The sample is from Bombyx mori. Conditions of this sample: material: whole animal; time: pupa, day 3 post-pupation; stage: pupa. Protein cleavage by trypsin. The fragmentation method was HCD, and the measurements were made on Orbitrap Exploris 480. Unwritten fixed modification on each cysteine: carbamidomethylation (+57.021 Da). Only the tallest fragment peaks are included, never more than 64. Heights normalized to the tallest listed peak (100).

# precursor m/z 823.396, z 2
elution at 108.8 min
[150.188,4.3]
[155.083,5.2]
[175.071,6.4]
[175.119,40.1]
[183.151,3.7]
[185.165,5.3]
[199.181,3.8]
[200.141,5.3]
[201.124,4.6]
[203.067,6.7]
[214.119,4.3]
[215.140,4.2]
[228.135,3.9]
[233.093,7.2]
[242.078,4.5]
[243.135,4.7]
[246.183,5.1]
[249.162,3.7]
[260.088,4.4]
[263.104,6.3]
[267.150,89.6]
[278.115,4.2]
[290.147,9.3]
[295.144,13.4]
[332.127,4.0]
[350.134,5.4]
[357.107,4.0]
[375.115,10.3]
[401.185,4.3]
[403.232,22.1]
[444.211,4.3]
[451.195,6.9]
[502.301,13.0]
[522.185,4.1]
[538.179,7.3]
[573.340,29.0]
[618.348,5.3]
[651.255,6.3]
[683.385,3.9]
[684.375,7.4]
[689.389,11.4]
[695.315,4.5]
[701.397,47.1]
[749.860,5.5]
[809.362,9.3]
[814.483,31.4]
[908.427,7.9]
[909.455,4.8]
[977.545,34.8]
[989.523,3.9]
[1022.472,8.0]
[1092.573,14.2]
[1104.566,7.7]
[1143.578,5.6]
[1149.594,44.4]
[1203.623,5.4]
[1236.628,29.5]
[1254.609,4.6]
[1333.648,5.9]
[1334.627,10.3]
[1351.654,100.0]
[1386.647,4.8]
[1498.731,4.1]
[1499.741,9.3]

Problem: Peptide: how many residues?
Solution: It has 14 residues.

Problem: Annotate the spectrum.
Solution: y1 = 175.12 | y2 = 290.15 | y3 = 403.23 | y4 = 502.30 | y5 = 573.34 | y6 = 701.40 | y7 = 814.48 | y8 = 977.55 | y9 = 1092.57 | y10 = 1149.59 | y11 = 1236.63 | y12 = 1351.65 | y13 = 1498.73 | y13 2+ = 749.86 | b2 = 295.14 | y6-H2O = 683.39 | y6-NH3 = 684.38 | y12-H2O = 1333.65 | y12-NH3 = 1334.63 | a2 = 267.15 | N(deam)S-CO internal = 175.07 | N(deam)S internal = 203.07 | N(deam)SG-H2O internal = 242.08 | N(deam)SG internal = 260.09 | FN(deam) internal = 263.10 | FN(deam)S-H2O internal = 332.13 | FN(deam)S internal = 350.13 | N(deam)SGD internal = 375.12

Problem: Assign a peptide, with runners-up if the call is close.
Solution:
1) FFN(deam)SGDYIQAVLDR | near certain

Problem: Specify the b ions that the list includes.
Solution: b2.

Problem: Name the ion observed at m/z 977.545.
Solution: You are looking at y8 at m/z 977.545, which corresponds to the last 8 residues (YIQAVLDR), charge 1+.